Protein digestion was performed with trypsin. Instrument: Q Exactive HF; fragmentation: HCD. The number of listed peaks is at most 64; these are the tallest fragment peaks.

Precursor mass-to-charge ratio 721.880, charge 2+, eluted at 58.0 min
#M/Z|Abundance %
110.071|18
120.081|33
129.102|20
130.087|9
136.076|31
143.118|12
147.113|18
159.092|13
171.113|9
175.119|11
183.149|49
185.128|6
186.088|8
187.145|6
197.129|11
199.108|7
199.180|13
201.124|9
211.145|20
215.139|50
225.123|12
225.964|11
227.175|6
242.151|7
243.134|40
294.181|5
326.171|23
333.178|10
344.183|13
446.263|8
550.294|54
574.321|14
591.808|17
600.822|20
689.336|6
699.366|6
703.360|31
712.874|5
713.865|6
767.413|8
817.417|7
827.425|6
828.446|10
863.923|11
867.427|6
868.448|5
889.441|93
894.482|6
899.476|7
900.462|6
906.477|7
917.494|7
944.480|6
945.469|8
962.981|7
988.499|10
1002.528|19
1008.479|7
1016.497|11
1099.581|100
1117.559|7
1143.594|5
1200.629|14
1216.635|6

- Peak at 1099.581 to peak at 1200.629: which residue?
  Gap 101.048: threonine (T), residue mass 101.048.

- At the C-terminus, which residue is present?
  That is lysine (K).

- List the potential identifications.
  1. ELTPIWEQLGEK	99%

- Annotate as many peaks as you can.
  129.10 [y1-H2O+]; 130.09 [y1-NH3+]; 143.12 [internal LG-CO]; 147.11 [y1+]; 159.09 [imm(W)]; 171.11 [internal LG]; 183.15 [internal PI-CO]; 199.11 [internal TP]; 211.15 [internal PI]; 215.14 [a2+]; 225.12 [b2-H2O+]; 242.15 [internal QL]; 243.13 [b2+]; 326.17 [b3-H2O+]; 333.18 [y3+]; 344.18 [b3+]; 446.26 [y4+]; 550.29 [y9++]; 574.32 [y5+]; 591.81 [y10-H2O++]; 600.82 [y10++]; 703.36 [y6+]; 712.87 [prec-H2O++]; 767.41 [internal PIWEQL]; 889.44 [y7+]; 1002.53 [y8+]; 1099.58 [y9+]; 1200.63 [y10+]

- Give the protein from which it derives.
  Protein disulfide-isomerase (pdia2, A0A8D2ZKW6), residues 456 to 467 (other genes whose proteins hold it: 1).

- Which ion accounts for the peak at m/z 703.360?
  The ion at m/z 703.360 is y6+, corresponding to the last 6 residues (EQLGEK), charge 1+.